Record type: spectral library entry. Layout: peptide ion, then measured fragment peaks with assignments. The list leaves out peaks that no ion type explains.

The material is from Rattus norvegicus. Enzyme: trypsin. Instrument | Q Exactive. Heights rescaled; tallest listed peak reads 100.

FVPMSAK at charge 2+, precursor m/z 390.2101
(70.07 24) imm P; (72.08 31) imm V; (84.08 5) imm K-NH3; (104.05 8) imm M; (120.08 100) imm F; (129.10 9) y1-H2O; (130.09 3) y1-NH3; (147.11 12) y1;
(201.11 11) PM-CO internal; (218.15 5) y2; (219.15 73) a2; (229.10 10) PM internal; (247.14 7) b2; (267.14 21) y5^2; (298.12 2) PMS-H2O internal; (305.18 21) y3;
(316.13 11) PMS internal; (387.17 7) PMSA internal; (418.21 1) y4-H2O; (436.23 9) y4; (515.26 2) y5-H2O; (533.28 38) y5
Assignment confidence: near certain

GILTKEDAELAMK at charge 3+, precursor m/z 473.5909
(102.06 17) imm E; (104.05 10) imm M; (129.10 57) y1-H2O; (130.09 12) y1-NH3; (143.12 100) a2; (147.11 21) y1; (171.11 13) b2; (187.07 2) DA internal;
(187.14 4) LT-CO internal; (197.13 4) LT-H2O internal; (215.14 7) LT internal; (230.15 13) TK internal; (278.15 11) y2; (349.19 9) y3; (462.28 4) y4; (517.76 13) y9^2;
(559.28 3) y10-H2O^2; (568.30 7) y10^2; (624.82 5) y11^2; (777.38 10) y7; (906.42 18) y8
Assignment confidence: near certain